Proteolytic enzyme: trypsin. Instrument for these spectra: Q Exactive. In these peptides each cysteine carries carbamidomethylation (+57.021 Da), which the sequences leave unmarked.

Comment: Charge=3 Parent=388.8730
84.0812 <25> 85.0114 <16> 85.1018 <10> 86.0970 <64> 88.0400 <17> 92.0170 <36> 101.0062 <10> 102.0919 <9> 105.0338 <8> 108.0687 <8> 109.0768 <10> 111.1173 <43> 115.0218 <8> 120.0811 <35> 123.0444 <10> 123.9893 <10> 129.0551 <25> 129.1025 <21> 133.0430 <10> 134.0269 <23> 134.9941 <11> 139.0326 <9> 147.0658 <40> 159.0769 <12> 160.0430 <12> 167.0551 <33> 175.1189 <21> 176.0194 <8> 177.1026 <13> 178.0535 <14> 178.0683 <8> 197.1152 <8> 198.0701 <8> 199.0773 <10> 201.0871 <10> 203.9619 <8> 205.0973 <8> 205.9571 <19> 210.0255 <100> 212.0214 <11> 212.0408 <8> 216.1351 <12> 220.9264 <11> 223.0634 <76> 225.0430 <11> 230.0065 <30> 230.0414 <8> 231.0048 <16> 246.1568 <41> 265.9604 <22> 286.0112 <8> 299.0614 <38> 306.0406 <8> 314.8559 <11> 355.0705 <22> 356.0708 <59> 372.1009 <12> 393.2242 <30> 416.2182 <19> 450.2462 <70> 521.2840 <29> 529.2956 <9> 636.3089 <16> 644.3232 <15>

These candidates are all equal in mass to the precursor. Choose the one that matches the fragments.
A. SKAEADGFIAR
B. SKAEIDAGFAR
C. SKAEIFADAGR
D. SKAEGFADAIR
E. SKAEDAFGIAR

B - SKAEIDAGFAR. Matching b and y ions: 4 for A, 11 for B, 5 for C, 3 for D and 4 for E.

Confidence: 0.99
Fragment ions: 84.0812: immonium K-NH3; 86.0970: immonium L/I; 88.0400: immonium D; 120.0811: immonium F; 175.1189: y_1; 197.1152: y_3^2; 216.1351: b_2; 246.1568: y_2; 393.2242: y_3; 416.2182: b_4; 450.2462: y_4; 521.2840: y_5; 529.2956: b_5; 636.3089: y_6; 644.3232: b_6